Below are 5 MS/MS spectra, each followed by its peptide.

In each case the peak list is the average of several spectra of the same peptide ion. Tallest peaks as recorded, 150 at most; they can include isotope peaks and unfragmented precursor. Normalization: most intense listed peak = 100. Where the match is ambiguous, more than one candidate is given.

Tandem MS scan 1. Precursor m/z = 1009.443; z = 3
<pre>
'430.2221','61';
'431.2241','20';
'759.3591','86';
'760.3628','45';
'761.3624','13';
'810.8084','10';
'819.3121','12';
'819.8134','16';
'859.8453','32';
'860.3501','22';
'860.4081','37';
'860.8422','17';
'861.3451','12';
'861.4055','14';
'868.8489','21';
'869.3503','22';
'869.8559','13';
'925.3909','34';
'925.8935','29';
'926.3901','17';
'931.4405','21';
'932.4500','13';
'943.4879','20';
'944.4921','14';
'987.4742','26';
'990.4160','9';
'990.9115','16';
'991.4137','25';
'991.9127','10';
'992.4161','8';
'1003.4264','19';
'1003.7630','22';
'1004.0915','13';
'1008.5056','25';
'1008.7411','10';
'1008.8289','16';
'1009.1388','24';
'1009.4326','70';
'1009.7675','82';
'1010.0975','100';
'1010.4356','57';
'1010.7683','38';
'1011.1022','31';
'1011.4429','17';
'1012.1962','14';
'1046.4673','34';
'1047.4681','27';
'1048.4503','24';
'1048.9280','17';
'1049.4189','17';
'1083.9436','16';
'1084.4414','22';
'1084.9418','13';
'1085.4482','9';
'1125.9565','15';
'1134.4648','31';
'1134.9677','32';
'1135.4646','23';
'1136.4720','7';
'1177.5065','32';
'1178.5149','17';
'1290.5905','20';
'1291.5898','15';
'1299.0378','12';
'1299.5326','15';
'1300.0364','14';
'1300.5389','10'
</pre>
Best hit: LQFHDC(cam)FVNGC(cam)DGSVLMDATPTMPGEK (90%)
Modifications: carbamidomethylation on C6 and carbamidomethylation on C11
Ion assignments: 430.2221 (y4), 759.3591 (y7), 860.4081 (y8), 931.4405 (y9), 1046.4673 (y10), 1177.5065 (y11), 1290.5905 (y12), 990.4160 (y19 2+), 819.3121 (b14 2+), 868.8489 (b15 2+), 925.3909 (b16 2+), 990.9115 (b17 2+), 1083.9436 (b19 2+), 1134.4648 (b20 2+), 1299.0378 (b23 2+), 810.8084 (b14-NH3 2+), 859.8453 (b15-H2O 2+), 1125.9565 (b20-NH3 2+), 1003.4264 (prec-H2O 3+), 1009.4326 (prec 3+), 431.2241 (int SVLM), 760.3628 (y7 iso1), 761.3624 (y7 iso2), 819.8134 (b14 2+ iso1), 860.3501 (b15-H2O 2+ iso1), 860.8422 (b15-H2O 2+ iso2), 861.3451 (b15-H2O 2+ iso3), 861.4055 (y8 iso1), 869.3503 (b15 2+ iso1), 869.8559 (b15 2+ iso2), 925.8935 (b16 2+ iso1), 926.3901 (b16 2+ iso2), 932.4500 (y9 iso1), 991.4137 (b17 2+ iso1), 991.9127 (b17 2+ iso2), 992.4161 (b17 2+ iso3), 1003.7630 (prec-H2O 3+ iso1), 1004.0915 (prec-H2O 3+ iso2), 1009.7675 (prec 3+ iso1), 1010.0975 (prec 3+ iso2), 1010.4356 (prec 3+ iso3), 1047.4681 (y10 iso1), 1084.4414 (b19 2+ iso1), 1084.9418 (b19 2+ iso2), 1085.4482 (b19 2+ iso3), 1134.9677 (b20 2+ iso1), 1135.4646 (b20 2+ iso2), 1178.5149 (y11 iso1), 1291.5898 (y12 iso1), 1299.5326 (b23 2+ iso1), 1300.0364 (b23 2+ iso2), 1300.5389 (b23 2+ iso3)

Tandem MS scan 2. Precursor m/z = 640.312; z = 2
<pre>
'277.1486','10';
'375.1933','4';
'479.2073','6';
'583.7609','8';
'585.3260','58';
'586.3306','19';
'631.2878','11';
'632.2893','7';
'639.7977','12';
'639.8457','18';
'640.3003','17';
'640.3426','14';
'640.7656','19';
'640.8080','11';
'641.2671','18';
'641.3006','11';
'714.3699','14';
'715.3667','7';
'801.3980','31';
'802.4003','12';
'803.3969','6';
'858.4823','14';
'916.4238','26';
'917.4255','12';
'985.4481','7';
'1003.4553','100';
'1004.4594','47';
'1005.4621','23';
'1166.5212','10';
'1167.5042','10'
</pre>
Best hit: LYSDSEPIEAR (99%)
Modifications: none
Ion assignments: 375.1933 (y3), 585.3260 (y5), 714.3699 (y6), 801.3980 (y7), 916.4238 (y8), 1003.4553 (y9), 1166.5212 (y10), 583.7609 (y10 2+), 277.1486 (b2), 479.2073 (b4), 985.4481 (y9-H2O), 640.3003 (prec 2+), 586.3306 (y5 iso1), 640.8080 (prec 2+ iso1), 641.3006 (prec 2+ iso2), 715.3667 (y6 iso1), 802.4003 (y7 iso1), 803.3969 (y7 iso2), 917.4255 (y8 iso1), 1004.4594 (y9 iso1), 1005.4621 (y9 iso2)

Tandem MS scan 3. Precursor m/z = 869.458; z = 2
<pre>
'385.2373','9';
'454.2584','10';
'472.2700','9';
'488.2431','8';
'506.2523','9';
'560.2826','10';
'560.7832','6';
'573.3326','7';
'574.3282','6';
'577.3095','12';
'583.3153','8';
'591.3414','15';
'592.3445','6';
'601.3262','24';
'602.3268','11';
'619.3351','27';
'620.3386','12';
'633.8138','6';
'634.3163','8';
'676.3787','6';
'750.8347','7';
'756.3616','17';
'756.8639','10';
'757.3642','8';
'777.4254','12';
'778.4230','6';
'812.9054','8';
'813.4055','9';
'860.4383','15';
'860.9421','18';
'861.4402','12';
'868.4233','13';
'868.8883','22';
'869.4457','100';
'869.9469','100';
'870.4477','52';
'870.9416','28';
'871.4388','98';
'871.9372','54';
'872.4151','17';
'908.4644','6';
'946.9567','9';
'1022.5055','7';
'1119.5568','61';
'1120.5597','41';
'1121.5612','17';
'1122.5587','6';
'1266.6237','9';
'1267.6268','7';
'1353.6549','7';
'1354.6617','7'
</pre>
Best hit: LLGTSFPNMTVTEVTK (99%)
Modifications: none
Ion assignments: 577.3095 (y5), 676.3787 (y6), 777.4254 (y7), 908.4644 (y8), 1022.5055 (y9), 1119.5568 (y10), 560.2826 (y10 2+), 1266.6237 (y11), 633.8138 (y11 2+), 1353.6549 (y12), 756.3616 (y14 2+), 812.9054 (y15 2+), 385.2373 (b4), 472.2700 (b5), 619.3351 (b6), 454.2584 (b5-H2O), 601.3262 (b6-H2O), 813.4055 (b8-NH3), 591.3414 (a6), 860.4383 (prec-H2O 2+), 869.4457 (prec 2+), 560.7832 (y10 2+ iso1), 592.3445 (a6 iso1), 602.3268 (b6-H2O iso1), 620.3386 (b6 iso1), 634.3163 (y11 2+ iso1), 756.8639 (y14 2+ iso1), 757.3642 (y14 2+ iso2), 778.4230 (y7 iso1), 860.9421 (prec-H2O 2+ iso1), 861.4402 (prec-H2O 2+ iso2), 869.9469 (prec 2+ iso1), 870.4477 (prec 2+ iso2), 870.9416 (prec 2+ iso3), 1120.5597 (y10 iso1), 1121.5612 (y10 iso2), 1122.5587 (y10 iso3), 1267.6268 (y11 iso1), 1354.6617 (y12 iso1)

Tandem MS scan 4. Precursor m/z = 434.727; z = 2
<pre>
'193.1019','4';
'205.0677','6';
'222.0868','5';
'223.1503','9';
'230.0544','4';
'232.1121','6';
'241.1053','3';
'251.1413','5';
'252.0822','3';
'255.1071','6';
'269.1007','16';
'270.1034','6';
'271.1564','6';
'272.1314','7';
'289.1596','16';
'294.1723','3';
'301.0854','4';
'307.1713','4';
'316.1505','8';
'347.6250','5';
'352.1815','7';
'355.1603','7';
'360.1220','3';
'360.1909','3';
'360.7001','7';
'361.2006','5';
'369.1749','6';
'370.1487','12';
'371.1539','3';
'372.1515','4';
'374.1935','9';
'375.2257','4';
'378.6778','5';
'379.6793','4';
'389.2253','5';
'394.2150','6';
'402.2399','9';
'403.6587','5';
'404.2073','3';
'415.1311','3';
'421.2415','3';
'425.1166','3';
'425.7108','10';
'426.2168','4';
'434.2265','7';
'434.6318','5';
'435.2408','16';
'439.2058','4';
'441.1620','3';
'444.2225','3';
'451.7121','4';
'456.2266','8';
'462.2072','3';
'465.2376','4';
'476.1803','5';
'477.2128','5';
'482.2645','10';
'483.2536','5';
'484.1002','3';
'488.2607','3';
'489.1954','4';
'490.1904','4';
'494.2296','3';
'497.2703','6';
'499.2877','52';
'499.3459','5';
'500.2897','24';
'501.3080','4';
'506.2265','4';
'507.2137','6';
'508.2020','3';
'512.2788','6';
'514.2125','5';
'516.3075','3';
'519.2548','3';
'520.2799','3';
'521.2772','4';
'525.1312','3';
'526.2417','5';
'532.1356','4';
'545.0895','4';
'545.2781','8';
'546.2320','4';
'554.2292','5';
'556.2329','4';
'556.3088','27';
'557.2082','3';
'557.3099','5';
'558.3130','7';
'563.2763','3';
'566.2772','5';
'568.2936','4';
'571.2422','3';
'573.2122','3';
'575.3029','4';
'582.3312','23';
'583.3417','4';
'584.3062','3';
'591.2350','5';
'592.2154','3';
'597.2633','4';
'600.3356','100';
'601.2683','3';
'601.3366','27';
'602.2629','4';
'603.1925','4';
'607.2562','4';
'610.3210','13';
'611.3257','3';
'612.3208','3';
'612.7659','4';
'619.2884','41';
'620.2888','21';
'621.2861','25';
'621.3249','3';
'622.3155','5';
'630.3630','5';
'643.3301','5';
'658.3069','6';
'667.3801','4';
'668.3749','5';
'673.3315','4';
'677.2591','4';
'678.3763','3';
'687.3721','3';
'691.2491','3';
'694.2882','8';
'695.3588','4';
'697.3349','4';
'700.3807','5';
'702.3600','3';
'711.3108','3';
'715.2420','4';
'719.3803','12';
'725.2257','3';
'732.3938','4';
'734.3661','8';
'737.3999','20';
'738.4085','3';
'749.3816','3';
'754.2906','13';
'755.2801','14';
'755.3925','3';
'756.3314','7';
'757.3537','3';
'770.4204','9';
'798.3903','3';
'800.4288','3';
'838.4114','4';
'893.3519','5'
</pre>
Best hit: MHTPINR (98%)
Modifications: none
Ion assignments: 289.1596 (y2), 402.2399 (y3), 499.2877 (y4), 600.3356 (y5), 737.3999 (y6), 269.1007 (b2), 370.1487 (b3), 272.1314 (y2-NH3), 482.2645 (y4-NH3), 582.3312 (y5-H2O), 719.3803 (y6-H2O), 360.1909 (y6-H2O 2+), 360.7001 (y6-NH3 2+), 241.1053 (a2), 425.7108 (prec-H2O 2+), 270.1034 (b2 iso1), 361.2006 (y6-NH3 2+ iso1), 371.1539 (b3 iso1), 426.2168 (prec-H2O 2+ iso1), 500.2897 (y4 iso1), 583.3417 (y5-H2O iso1), 601.3366 (y5 iso1), 738.4085 (y6 iso1)

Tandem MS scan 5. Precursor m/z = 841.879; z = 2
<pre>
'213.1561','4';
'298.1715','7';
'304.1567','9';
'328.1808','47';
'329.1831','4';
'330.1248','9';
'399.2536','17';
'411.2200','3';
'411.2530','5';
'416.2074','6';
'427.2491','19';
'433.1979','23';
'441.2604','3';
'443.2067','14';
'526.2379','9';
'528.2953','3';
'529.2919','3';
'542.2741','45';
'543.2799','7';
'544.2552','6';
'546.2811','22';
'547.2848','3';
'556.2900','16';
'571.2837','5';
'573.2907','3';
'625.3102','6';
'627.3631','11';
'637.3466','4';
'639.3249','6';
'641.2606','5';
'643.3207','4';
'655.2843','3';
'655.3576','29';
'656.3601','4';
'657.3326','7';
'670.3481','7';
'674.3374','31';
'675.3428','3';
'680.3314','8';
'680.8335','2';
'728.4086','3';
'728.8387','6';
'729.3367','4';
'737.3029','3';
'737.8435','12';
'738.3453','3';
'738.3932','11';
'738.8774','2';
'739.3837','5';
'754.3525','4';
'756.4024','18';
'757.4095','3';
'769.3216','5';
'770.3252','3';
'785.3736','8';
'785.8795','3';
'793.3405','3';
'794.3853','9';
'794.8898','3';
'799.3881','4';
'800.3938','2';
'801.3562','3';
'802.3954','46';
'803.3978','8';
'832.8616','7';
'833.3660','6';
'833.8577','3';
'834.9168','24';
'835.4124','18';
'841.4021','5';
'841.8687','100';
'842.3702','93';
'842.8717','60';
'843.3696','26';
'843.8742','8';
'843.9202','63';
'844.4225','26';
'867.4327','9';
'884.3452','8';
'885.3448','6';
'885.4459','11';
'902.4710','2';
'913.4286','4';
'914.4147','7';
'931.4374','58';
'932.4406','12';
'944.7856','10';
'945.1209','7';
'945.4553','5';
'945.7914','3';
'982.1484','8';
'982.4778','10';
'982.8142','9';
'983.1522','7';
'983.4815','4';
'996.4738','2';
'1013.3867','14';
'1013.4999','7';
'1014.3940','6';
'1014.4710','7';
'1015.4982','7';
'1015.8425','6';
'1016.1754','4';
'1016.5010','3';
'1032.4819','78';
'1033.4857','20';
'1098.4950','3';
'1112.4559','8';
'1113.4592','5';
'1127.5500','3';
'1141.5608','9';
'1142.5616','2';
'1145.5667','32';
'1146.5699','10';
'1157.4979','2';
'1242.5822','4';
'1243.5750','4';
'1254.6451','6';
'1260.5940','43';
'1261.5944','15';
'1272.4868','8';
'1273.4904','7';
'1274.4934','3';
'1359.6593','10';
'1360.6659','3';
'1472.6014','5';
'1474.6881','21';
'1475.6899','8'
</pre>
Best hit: PISLC(cam)VEDQDYMGR (90%)
Modifications: carbamidomethylation on C5
Ion assignments: 526.2379 (y4), 641.2606 (y5), 769.3216 (y6), 884.3452 (y7), 1013.3867 (y8), 1112.4559 (y9), 1272.4868 (y10), 1472.6014 (y12), 793.3405 (y13 2+), 298.1715 (b3), 411.2530 (b4), 571.2837 (b5), 670.3481 (b6), 799.3881 (b7), 914.4147 (b8), 1157.4979 (b10), 832.8616 (prec-H2O 2+), 841.8687 (prec 2+), 770.3252 (y6 iso1), 800.3938 (b7 iso1), 833.3660 (prec-H2O 2+ iso1), 833.8577 (prec-H2O 2+ iso2), 842.3702 (prec 2+ iso1), 842.8717 (prec 2+ iso2), 843.3696 (prec 2+ iso3), 885.3448 (y7 iso1), 1014.3940 (y8 iso1), 1113.4592 (y9 iso1), 1273.4904 (y10 iso1), 1274.4934 (y10 iso2)

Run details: Sampled organism(s): Zea mays. The method of fragmentation was CID.